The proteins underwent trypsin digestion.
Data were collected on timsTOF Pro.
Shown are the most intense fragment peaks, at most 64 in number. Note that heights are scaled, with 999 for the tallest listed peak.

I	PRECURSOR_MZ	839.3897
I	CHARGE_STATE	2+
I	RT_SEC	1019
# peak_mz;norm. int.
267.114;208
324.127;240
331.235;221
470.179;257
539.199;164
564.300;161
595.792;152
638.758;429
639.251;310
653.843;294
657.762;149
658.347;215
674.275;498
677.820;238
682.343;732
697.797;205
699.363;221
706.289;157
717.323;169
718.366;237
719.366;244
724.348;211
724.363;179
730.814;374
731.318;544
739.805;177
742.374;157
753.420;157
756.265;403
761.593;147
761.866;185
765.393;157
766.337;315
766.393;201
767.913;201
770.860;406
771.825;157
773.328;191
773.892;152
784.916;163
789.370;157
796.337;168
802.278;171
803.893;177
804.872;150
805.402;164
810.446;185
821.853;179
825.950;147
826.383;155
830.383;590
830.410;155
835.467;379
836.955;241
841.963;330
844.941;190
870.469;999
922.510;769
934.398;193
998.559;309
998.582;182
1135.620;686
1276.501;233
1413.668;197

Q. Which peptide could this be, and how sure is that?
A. {"HEGC(+71.04)EEPATHNALAK": "secure"}

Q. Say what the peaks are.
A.
331.235: y3 +LAK
922.510: y9
677.820: y12²⁺ +C(+71.04)EE
770.860: y14²⁺ +EG
267.114: b2 +HE
324.127: b3 +G
756.265: b6 +C(+71.04)EE
1276.501: b11
638.758: b11²⁺
674.275: b12²⁺ +A
730.814: b13²⁺ +L
766.337: b14²⁺ +A
761.866: y14-H2O²⁺
830.383: precursor-H2O²⁺
731.318: b13²⁺ iso1